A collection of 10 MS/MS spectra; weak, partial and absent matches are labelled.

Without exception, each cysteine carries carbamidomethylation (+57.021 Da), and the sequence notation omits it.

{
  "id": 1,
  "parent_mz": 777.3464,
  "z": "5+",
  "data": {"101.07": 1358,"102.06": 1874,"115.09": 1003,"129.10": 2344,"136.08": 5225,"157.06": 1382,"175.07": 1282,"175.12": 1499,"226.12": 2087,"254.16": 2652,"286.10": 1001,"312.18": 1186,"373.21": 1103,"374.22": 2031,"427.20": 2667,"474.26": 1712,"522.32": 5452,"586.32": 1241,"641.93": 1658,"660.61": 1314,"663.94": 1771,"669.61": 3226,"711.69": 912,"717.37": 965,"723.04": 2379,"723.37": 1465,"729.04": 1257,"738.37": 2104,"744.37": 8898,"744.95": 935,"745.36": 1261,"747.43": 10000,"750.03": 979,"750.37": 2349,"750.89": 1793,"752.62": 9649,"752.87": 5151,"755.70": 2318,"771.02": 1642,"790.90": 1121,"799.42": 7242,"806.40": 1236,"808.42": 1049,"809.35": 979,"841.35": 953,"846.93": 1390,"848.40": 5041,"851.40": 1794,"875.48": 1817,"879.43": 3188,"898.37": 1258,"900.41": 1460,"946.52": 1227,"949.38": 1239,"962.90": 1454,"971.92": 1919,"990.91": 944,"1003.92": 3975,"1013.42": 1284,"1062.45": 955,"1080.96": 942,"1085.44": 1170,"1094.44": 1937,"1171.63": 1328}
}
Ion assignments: no assignments
Ranking: not identified
Precursor neutral mass: 3881.696 Da

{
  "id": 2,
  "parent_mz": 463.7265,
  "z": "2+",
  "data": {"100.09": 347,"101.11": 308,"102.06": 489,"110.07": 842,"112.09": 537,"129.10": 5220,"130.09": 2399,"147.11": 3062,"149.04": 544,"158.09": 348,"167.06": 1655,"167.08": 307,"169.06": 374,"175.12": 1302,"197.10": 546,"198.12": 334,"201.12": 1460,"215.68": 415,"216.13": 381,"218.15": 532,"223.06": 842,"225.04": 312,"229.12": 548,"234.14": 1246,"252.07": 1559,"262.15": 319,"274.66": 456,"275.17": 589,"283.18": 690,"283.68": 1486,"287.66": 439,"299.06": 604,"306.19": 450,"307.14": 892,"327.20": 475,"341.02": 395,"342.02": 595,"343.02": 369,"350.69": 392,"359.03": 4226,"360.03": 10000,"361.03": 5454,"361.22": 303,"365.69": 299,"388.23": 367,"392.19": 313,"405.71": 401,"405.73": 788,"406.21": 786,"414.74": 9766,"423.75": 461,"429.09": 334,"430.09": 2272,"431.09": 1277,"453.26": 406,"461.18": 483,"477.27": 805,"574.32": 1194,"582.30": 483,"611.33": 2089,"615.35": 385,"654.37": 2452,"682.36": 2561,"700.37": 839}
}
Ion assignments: y1 +K (147.11), y2 +A (218.15), y3 +G (275.17), y1-18 (129.10), y1-17 (130.09), y2-17 (201.12), y7-98 (615.35), b2-17 (197.10), b5-98 (453.26), b7-98 (611.33), b8-98 (682.36), prec-98^2 (414.74), imm. K (101.11), imm. R-17 (112.09)
Ranking:
* GRLGS(ph)TGAK | 0.75
* GRLGST(ph)GAK | 0.20
The fragments leave the site open.
Precursor neutral mass: 925.438 Da

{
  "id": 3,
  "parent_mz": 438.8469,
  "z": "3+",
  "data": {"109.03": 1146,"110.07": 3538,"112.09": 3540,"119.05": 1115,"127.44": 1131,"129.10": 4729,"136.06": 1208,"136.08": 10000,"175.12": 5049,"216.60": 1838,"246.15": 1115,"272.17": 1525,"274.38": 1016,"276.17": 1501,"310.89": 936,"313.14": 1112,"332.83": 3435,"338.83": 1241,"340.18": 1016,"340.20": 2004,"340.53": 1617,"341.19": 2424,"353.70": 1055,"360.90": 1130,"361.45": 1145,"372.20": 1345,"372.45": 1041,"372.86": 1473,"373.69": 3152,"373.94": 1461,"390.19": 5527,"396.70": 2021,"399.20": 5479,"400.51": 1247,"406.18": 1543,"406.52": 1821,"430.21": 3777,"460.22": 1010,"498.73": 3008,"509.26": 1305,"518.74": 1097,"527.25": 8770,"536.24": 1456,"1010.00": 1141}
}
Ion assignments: y1 +R (175.12), y2 +T (276.17), y4-98 (460.22), y7-98^2 (430.21), y8-98^2 (498.73), y9-98^2 (527.25), prec-98^3 (406.18), imm. H (110.07), imm. R-17 (112.09), imm. Y (136.08), prec-98^3 iso1 (406.52)
Ranking:
* YGHNREDS(ph)TR | 0.95
* YGHNREDST(ph)R | 0.05
The fragments leave the site open.
Precursor neutral mass: 1313.519 Da

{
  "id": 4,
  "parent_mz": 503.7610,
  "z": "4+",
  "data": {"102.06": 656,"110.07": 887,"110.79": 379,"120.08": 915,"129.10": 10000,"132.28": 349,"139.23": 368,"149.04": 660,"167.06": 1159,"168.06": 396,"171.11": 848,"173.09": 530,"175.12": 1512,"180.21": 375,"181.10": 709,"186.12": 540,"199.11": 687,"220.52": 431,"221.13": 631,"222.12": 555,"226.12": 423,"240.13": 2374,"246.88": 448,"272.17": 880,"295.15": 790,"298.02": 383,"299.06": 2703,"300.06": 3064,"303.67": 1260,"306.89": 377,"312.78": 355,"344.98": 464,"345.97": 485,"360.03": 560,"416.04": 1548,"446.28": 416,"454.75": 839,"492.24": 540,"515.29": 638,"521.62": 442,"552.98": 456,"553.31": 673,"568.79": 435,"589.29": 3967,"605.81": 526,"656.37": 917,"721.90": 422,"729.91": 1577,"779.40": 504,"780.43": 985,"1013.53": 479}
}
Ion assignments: no assignments
Ranking: not identified
Precursor neutral mass: 2011.015 Da

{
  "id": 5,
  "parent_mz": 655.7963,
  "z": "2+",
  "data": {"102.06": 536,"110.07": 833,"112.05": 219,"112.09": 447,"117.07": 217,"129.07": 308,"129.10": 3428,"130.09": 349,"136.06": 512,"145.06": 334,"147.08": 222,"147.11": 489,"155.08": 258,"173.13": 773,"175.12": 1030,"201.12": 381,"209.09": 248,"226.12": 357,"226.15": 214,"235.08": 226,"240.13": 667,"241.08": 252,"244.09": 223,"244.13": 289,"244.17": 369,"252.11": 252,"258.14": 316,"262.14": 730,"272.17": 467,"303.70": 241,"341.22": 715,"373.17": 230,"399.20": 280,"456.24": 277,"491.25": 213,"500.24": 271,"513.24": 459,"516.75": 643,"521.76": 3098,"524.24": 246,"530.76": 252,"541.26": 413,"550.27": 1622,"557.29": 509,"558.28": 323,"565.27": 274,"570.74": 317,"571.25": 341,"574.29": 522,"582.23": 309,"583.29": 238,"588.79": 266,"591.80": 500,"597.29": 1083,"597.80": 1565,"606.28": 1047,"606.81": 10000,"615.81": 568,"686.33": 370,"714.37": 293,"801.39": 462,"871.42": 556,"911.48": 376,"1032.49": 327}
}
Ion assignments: no assignments
Ranking: no peptide assigned
Precursor neutral mass: 1309.578 Da

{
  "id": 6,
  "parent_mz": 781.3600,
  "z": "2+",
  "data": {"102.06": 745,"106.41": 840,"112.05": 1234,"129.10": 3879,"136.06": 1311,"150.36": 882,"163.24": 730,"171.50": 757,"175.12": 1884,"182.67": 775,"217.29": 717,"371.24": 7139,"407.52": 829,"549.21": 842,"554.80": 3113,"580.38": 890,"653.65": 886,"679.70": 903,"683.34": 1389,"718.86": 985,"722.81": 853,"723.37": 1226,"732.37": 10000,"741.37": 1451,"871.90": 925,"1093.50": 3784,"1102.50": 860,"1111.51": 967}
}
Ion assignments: no assignments
Ranking: unidentified
Precursor neutral mass: 1560.705 Da

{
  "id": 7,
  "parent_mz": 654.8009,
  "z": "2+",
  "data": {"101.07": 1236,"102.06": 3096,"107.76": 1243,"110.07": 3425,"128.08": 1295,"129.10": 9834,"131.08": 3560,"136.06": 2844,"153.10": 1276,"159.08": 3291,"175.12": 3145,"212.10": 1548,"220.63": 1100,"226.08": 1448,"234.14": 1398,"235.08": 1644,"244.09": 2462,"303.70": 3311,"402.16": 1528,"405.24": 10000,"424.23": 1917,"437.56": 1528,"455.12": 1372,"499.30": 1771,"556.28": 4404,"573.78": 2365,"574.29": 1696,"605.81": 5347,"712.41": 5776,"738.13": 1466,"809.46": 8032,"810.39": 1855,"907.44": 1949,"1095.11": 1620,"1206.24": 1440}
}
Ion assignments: no assignments
Ranking: no peptide assigned
Precursor neutral mass: 1307.587 Da

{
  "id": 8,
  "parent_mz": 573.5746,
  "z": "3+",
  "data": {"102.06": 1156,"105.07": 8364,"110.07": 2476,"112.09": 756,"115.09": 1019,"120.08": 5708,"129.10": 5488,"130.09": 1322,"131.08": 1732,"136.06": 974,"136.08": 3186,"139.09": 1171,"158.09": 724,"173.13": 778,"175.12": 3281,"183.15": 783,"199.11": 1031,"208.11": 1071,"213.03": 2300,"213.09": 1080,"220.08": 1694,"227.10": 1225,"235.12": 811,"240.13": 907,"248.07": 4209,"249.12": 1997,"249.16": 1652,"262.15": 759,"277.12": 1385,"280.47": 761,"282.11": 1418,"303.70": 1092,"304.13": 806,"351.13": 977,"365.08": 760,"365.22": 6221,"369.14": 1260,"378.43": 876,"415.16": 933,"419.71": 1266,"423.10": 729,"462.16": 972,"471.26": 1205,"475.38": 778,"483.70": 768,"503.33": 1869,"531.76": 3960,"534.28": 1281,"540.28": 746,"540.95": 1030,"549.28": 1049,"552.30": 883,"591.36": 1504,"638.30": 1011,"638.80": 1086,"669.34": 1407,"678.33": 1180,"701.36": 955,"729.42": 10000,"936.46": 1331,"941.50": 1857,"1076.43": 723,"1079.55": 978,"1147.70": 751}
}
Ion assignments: y1 +R (175.12), y2 +S (262.15), y4 +LK (503.33), y6 +PE (729.42), y6^2 (365.22), y8 +PD (941.50), y8^2 (471.26), b2 +SC (248.07), y1-17 (158.09), y10-98^2 (549.28), a2 (220.08), imm. E (102.06), imm. R-17 (112.09), imm. F (120.08)
Ranking:
* SCFESS(ph)PDPELKSR | 0.70
* SCFES(ph)SPDPELKSR | 0.25
The fragments leave the site open.
Precursor neutral mass: 1717.702 Da

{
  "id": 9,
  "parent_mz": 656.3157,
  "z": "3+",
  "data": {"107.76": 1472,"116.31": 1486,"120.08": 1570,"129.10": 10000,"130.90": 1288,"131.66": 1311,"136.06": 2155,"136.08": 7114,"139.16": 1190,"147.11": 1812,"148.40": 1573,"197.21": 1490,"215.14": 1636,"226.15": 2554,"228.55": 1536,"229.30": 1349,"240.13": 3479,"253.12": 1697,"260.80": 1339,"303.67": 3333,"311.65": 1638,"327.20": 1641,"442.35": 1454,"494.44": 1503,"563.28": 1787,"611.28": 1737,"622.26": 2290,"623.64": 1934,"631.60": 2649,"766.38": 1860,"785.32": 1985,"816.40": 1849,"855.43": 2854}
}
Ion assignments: no assignments
Ranking: not identified
Precursor neutral mass: 1965.925 Da

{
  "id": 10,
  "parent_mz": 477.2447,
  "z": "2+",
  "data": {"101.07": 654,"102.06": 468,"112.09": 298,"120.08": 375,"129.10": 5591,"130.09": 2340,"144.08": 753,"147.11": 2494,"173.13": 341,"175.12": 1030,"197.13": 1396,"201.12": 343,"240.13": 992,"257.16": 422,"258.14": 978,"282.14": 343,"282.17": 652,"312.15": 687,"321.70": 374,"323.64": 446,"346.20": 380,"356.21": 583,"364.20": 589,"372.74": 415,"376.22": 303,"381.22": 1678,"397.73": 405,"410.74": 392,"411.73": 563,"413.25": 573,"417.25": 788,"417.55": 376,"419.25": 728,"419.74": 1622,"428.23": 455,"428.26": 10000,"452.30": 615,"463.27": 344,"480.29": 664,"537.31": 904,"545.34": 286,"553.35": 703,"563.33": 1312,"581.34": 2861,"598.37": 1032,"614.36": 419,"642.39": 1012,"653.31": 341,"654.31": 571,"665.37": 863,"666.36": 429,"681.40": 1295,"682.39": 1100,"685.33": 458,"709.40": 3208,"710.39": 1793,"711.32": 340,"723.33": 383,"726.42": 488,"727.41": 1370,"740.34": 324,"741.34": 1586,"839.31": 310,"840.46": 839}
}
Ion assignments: no assignments
Ranking: no confident match
Precursor neutral mass: 952.475 Da

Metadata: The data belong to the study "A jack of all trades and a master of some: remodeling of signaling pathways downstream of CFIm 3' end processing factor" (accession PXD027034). Sample from Homo sapiens. Data were collected on Q Exactive HF.